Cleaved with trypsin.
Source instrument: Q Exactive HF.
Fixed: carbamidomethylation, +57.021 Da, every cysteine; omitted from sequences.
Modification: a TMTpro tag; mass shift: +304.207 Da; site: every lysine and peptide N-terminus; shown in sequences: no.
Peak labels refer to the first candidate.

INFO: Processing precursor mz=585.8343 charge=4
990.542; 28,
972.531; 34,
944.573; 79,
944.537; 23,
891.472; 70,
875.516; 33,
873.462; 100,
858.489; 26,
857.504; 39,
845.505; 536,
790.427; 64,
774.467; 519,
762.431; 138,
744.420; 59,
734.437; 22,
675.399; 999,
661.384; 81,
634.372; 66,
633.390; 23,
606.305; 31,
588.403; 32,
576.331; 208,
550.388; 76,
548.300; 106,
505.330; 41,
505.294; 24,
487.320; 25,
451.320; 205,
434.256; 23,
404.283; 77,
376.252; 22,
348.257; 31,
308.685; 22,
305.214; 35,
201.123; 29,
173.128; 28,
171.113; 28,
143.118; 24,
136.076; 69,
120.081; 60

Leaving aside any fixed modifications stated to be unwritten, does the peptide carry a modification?
Negative.

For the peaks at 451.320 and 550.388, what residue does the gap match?
Between the peaks lies a gap of 99.068, matching valine (V), for which the residue mass is 99.068.

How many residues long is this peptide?
16 residues in total.

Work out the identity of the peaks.
451.320 is y1, 550.388 is y2, 434.256 is b1, 548.300 is b2, 661.384 is b3, 790.427 is b4, 891.472 is b5, 990.542 is b6, 875.516 is y5-H2O, 873.462 is b5-H2O, 972.531 is b6-H2O, 633.390 is a3, 762.431 is a4, 305.214 is cleaved tag

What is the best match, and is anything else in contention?
ENIETVVTGSLDDLVK - secure, 99%